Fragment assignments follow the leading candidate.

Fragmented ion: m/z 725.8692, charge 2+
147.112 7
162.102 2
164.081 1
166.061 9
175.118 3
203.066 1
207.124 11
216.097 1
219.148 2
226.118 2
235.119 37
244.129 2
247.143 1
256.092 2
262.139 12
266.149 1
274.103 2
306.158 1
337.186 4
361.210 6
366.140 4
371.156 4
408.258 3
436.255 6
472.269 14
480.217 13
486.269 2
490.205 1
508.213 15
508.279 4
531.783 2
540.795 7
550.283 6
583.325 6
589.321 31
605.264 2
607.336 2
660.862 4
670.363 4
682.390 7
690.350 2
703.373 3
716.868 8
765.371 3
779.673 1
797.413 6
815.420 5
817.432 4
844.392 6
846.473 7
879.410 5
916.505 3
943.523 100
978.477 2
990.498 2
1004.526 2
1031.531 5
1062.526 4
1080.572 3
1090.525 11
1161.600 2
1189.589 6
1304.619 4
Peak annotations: 943.523 (y9), 235.119 (internal PH), 589.321 (y11++), 508.213 (b5), 472.269 (y9++), 480.217 (a5), 262.139 (y2), 1090.525 (b11), 207.124 (internal PH-CO), 716.868 (prec-H2O++), 846.473 (y8), 147.112 (y1), 540.795 (y10++), 1189.589 (b12), 436.255 (internal PPAAV), 361.210 (y3), 583.325 (internal PPAAVF), 844.392 (b9), 1304.619 (b13), 508.279 (y4), 337.186 (internal PPAA), 371.156 (b4), 1080.572 (y10), 531.783 (y10-H2O++), 607.336 (y5), 244.129 (y2-H2O), 256.092 (b3-H2O), 274.103 (b3), 219.148 (internal VF-CO), 486.269 (internal PAAVF), 605.264 (b6), 1161.600 (a12), 690.350 (y13++), 266.149 (internal PPA), 247.143 (internal VF), 490.205 (b5-H2O), 203.066 (internal SD)
Match: ASDPHPPAAVFVDK, 99%
Monoisotopic mass: 1449.7252 Da
Error: -1.0 ppm
Matched intensity: 80%
Backbone bonds with an ion: 10 of 13
Protein match: Succinate--CoA ligase [ADP-forming] subunit alpha-1, mitochondrial (At5g08300, P68209)
Residues whose order the peaks leave open: S2-D3, P7-A9

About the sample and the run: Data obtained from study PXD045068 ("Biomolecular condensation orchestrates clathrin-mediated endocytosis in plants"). Origin (species): Arabidopsis thaliana. Conditions of this sample: strain: PSB-D; material: cell suspension culture. Proteolysis: trypsin. The instrument used was Q Exactive.